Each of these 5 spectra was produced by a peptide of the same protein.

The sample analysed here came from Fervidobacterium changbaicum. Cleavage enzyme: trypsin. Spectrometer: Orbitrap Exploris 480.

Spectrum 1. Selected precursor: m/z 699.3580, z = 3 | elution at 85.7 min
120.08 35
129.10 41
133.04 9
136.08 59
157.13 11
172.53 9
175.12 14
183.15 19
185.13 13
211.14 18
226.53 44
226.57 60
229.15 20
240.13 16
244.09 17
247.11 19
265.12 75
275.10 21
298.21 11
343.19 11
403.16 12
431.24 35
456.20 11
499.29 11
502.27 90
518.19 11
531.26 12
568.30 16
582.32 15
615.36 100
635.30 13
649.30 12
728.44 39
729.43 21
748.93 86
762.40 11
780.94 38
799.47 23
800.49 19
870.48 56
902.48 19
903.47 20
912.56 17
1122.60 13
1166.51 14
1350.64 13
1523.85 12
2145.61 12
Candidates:
#1 EYGADPM[Oxidation]RFTLAILAAQGR, probability 0.99
Peaks accounted for:
120.08: imm. F
136.08: imm. Y
157.13: int. LA-CO
175.12: y1
185.13: int. LA
244.09: int. GAD
265.12: a2
275.10: b2-H2O
298.21: int. LAI
403.16: b4-H2O
431.24: y4
502.27: y5
518.19: b5-H2O
615.36: y6
649.30: b11^2
728.44: y7
780.94: y14^2
799.47: y8
870.48: y17-CH4SO^2
902.48: y17^2
912.56: y9

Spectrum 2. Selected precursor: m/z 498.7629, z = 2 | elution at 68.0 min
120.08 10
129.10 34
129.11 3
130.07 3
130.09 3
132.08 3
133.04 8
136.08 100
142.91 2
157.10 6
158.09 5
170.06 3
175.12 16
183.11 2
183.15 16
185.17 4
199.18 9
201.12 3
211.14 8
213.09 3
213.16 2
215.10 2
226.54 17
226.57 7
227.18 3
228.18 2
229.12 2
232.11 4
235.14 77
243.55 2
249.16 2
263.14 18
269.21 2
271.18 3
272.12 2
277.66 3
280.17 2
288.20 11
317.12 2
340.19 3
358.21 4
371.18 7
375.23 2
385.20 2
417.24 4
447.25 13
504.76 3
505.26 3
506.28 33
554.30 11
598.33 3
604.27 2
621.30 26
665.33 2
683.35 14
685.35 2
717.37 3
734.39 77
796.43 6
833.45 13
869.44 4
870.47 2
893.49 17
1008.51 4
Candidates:
#1 YVLDMSLR, probability 0.99
Peaks accounted for:
129.11: imm. R
136.08: imm. Y
158.09: y1-NH3
175.12: y1
183.11: int. SL-H2O
185.17: int. VL-CO
201.12: int. SL
213.16: int. VL
229.12: int. LD
235.14: a2
263.14: b2
271.18: y2-NH3
288.20: y2
358.21: b3-H2O
375.23: y3
506.28: y4
604.27: b5-H2O
621.30: y5
734.39: y6
833.45: y7

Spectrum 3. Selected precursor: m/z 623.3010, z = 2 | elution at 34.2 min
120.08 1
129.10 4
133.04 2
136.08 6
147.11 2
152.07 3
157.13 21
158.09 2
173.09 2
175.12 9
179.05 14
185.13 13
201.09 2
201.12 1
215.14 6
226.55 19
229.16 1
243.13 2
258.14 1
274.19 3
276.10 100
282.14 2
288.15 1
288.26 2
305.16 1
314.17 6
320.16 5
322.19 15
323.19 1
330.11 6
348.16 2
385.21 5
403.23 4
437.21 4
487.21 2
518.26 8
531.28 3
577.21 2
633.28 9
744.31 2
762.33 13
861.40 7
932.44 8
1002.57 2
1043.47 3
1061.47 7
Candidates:
#1 AIEAVEN[Deamidated]DEVR, probability 0.99
Peaks accounted for:
157.13: a2
158.09: y1-NH3
175.12: y1
185.13: b2
274.19: y2
314.17: b3
385.21: b4
403.23: y3
518.26: y4
633.28: y5
744.31: y6-H2O
762.33: y6
861.40: y7
932.44: y8
1043.47: y9-H2O
1061.47: y9

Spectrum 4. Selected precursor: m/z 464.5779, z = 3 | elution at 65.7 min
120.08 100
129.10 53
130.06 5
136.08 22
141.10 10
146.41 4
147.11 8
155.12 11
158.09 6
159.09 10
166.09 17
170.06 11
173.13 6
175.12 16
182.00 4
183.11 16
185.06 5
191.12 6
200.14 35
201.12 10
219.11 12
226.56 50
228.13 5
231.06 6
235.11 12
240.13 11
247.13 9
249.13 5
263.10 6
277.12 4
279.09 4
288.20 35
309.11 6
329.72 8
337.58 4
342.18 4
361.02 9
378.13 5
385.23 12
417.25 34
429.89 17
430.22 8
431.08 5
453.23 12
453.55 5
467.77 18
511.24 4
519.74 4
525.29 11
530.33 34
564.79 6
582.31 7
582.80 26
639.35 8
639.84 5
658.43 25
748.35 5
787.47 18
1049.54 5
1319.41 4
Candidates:
#1 NLDDFEKIEIR, probability 0.99
Peaks accounted for:
120.08: imm. F
158.09: y1-NH3
175.12: y1
200.14: a2
228.13: b2
231.06: int. DD
235.11: int. DF-CO
263.10: int. DF
277.12: int. FE
288.20: y2
329.72: y5^2
378.13: int. DDF
385.23: y6-H2O^2
417.25: y3
467.77: y7^2
525.29: y8^2
530.33: y4
582.80: y9^2
658.43: y5
787.47: y6

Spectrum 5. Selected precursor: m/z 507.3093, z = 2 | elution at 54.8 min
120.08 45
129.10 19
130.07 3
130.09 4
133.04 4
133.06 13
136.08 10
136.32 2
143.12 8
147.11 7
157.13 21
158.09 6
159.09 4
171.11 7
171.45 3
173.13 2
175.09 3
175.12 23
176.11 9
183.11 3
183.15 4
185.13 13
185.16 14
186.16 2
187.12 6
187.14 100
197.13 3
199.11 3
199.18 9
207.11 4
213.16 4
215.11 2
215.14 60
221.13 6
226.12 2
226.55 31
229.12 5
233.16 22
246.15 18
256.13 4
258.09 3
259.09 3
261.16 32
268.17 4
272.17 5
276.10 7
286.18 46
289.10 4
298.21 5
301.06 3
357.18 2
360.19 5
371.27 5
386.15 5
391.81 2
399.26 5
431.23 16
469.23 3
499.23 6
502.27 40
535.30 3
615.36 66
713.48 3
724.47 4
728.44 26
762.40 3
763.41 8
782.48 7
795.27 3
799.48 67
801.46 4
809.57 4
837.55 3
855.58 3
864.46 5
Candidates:
#1 TLAILAAQGR, probability 0.99
Peaks accounted for:
157.13: int. LA-CO
158.09: y1-NH3
175.12: y1
185.13: int. LA
187.14: a2
197.13: b2-H2O
215.11: y2-NH3
215.14: b2
268.17: b3-H2O
286.18: b3
298.21: int. LAI
360.19: y3
371.27: a4
399.26: b4
431.23: y4
502.27: y5
615.36: y6
728.44: y7
782.48: b8
799.48: y8

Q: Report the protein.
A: Valine--tRNA ligase (valS, A0ABX5QU96).

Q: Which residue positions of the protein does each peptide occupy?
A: AIEAVENDEVR (368-378), EYGADPMRFTLAILAAQGR (538-556), TLAILAAQGR (547-556), NLDDFEKIEIR (585-595), YVLDMSLR (667-674).

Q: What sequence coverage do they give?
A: 6% of the protein: 49 of 867 residues.